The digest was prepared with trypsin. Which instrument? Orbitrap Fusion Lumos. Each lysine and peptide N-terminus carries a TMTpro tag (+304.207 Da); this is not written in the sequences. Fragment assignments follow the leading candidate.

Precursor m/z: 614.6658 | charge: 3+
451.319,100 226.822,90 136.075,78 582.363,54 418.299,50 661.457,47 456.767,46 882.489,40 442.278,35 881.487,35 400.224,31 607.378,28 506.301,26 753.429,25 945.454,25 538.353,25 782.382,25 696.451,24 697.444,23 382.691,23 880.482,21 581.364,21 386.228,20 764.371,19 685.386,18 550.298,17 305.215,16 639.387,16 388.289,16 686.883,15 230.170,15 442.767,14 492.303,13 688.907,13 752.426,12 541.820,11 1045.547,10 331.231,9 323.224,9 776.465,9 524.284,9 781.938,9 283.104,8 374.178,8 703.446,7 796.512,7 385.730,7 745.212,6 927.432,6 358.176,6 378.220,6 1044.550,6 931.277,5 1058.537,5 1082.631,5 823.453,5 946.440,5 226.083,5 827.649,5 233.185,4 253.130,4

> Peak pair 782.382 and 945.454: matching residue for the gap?
Here the gap is 163.072, a match for tyrosine (Y) with its residue mass of 163.063.

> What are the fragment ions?
136.075  immonium Y
305.215  tag ion
451.319  y1
538.353  y2
550.298  b2
685.386  y3
764.371  b4-H2O
782.382  b4
927.432  b5-H2O
945.454  b5
1058.537  b6

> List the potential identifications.
1. MNMTYLVM(+15.99)SK (confidence 99%)

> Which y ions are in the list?
y1, y2 and y3.

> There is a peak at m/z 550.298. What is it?
The ion at m/z 550.298 is b2, corresponding to the first 2 residues (MN), charge 1+.

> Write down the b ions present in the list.
b2, b4, b5 and b6.

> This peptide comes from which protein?
Glutamine--tRNA ligase (glnS, Q6MN89), residues 271 to 280.